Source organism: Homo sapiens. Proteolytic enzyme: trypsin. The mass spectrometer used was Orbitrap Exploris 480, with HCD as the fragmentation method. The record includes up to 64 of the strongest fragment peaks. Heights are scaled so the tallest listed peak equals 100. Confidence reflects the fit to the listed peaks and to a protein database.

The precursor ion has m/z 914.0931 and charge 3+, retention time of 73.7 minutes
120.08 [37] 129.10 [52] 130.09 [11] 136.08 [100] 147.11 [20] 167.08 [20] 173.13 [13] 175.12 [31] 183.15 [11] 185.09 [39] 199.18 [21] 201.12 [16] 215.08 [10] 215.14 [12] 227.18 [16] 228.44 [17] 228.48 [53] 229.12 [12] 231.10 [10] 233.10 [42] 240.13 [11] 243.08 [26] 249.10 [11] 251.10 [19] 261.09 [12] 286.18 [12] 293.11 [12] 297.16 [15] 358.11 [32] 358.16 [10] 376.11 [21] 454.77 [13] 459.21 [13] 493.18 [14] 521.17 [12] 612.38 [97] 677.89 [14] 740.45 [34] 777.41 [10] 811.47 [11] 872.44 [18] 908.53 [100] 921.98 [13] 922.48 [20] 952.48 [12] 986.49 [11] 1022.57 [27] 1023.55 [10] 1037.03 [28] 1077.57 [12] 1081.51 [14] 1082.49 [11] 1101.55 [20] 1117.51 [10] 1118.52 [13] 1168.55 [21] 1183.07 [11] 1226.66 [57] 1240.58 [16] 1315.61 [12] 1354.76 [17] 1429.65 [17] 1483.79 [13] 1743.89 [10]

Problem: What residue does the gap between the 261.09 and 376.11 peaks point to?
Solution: Gap of 115.02 observed, consistent with residue mass 115.03 for aspartate (D).

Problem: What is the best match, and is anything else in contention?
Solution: EMDYETEVEMEKGFNPAQPLNIR - 99%

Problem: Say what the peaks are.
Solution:
175.12	y1
612.38	y5
740.45	y6
811.47	y7
908.53	y8
454.77	y8++
1022.57	y9
1226.66	y11
1354.76	y12
677.89	y12++
1483.79	y13
1743.89	y15
872.44	y15++
921.98	y16++
986.49	y17++
1037.03	y18++
1101.55	y19++
1183.07	y20++
1240.58	y21++
261.09	b2
376.11	b3
243.08	b2-H2O
358.11	b3-H2O
521.17	b4-H2O
233.10	a2
201.12	internal EV-CO
229.12	internal EV
231.10	internal ET
293.11	internal YE
297.16	internal PAQ
358.16	internal EVE
459.21	internal ETEV
120.08	imm F
136.08	imm Y
922.48	y16++ isotope

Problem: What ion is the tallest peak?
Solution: m/z 136.08 represents imm Y, namely the immonium ion of tyrosine.

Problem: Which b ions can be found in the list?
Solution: b2 and b3.

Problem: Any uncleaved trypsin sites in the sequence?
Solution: 1: after K12.

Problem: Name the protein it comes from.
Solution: Nuclear pore complex protein Nup160 (NUP160, Q12769), residues 678 to 700.